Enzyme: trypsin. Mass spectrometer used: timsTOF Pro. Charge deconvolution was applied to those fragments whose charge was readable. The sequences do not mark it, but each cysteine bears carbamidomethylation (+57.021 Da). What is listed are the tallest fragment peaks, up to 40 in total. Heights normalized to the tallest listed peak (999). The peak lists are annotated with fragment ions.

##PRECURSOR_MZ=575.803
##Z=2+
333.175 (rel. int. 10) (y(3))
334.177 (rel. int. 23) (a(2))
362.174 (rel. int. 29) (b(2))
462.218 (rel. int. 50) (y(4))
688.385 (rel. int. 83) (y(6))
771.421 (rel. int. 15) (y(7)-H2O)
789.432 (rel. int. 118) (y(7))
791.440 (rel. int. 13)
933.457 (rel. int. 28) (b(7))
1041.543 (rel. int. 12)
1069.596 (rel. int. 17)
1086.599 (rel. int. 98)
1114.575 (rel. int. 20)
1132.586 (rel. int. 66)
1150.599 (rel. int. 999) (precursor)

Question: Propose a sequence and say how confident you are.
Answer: {"M(+15.99)K(+86.04)TIIEDAK": "highly likely, 90%"}

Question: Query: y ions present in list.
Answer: y3, y4, y6 and y7.